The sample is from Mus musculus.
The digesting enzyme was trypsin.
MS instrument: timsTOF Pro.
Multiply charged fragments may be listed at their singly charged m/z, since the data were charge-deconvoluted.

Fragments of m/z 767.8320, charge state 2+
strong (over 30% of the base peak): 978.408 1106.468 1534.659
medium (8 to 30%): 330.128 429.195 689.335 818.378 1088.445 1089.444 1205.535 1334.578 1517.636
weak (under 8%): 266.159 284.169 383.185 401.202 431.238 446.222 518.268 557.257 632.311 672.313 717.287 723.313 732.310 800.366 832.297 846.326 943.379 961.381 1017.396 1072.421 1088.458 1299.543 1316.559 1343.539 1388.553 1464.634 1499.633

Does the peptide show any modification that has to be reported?
Yes. To report: carbamidomethylation on C6.

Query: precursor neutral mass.
That works out to 1533.649 Da: (m/z − 1.00728) × 2.

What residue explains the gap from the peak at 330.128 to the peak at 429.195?
Taking the difference yields 99.067, in agreement with valine (V), residue mass 99.068.

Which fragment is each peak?
y2-H2O 266.159 | y2 284.169 | b3 330.128 | a4 401.202 | b4 429.195 | y3 431.238 | y4 518.268 | b5 557.257 | y5 632.311 | y6-NH3 672.313 | y6 689.335 | b6 717.287 | y12-H2O 2+ 723.313 | y12 2+ 732.310 | y7-H2O 800.366 | y7 818.378 | b7 846.326 | y8-NH3 961.381 | y8 978.408 | b9 1017.396 | y9-H2O 1088.458 | y9-NH3 1089.444 | y9 1106.468 | y10 1205.535 | y11-H2O 1316.559 | y11 1334.578 | b12 1388.553 | precursor 1534.659

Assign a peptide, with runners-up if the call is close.
AEEVQC(cam)EGNSFHK
Confidence in the match: 99%

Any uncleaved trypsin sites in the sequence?
Zero missed sites.

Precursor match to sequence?
With a calculated m/z of 767.8332, the error comes to -1.5 ppm.

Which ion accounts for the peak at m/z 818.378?
It is y7 at m/z 818.378: the last 7 residues (EGNSFHK), charge 1+.